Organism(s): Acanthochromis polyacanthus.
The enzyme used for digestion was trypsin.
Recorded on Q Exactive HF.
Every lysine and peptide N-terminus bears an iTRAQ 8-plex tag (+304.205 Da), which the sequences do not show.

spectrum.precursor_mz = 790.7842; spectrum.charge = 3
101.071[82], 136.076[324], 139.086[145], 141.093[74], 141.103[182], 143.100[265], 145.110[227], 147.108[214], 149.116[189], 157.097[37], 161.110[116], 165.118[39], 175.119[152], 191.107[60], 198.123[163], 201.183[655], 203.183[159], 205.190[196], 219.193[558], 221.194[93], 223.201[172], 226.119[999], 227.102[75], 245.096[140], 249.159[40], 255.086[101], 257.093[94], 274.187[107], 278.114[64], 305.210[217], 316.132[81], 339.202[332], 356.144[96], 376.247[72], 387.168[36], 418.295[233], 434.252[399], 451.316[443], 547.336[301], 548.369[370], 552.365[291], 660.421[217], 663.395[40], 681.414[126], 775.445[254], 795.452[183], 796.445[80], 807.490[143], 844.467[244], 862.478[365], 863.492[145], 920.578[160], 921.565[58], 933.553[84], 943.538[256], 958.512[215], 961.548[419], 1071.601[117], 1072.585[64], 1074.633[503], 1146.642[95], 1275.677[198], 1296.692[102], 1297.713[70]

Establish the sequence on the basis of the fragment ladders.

Taking the precursor at m/z 790.7842 with its charge of 3+, we get a neutral mass of 2369.331 Da.

Beginning at water plus a proton (19.018), read the y ions from the C-terminus:
y1 451.316: +432.298 = K(+304.21)
y2 552.365: +101.049 = T
y3 681.414: +129.049 = E
y4 795.452: +114.038 = N
y5 958.512: +163.060 = Y
y6 1071.601: +113.089 = L/I
Difference between MH+ and the last y ion: 1298.74 = a stretch of undetermined residues

Starting from a proton (1.007), the b series reads from the N-terminus:
b1 434.252: +433.245 = E with the terminal +304.21
b2 547.336: +113.084 = L/I
b3 660.421: +113.085 = L/I
b4 775.445: +115.024 = D
b5 862.478: +87.033 = S
b6 961.548: +99.070 = V
b7 1074.633: +113.085 = L/I

The complement of y 1071.601 lies 225.11 from b 1074.633: a gap that fits P + Q (order open)

These singly charged ions give only part of the sequence: ELLDSVL<225.11>LYNETK. L = Leu or Ile.

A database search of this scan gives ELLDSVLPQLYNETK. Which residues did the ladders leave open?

225.11 = PQ (calculated 225.111)
The peptide's calculated mass is 2369.330 Da.

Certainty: almost certain
Marked peaks: 101.071 (immonium Q), 136.076 (immonium Y), 305.210 (cleaved tag), 339.202 (int. LPQ), 434.252 (b1), 451.316 (y1), 547.336 (b2), 552.365 (y2), 660.421 (b3), 663.395 (y3-18), 681.414 (y3), 775.445 (b4), 795.452 (y4), 844.467 (b5-18), 862.478 (b5), 933.553 (a6), 943.538 (b6-18), 958.512 (y5), 961.548 (b6), 1071.601 (y6), 1074.633 (b7), 1296.692 (y8)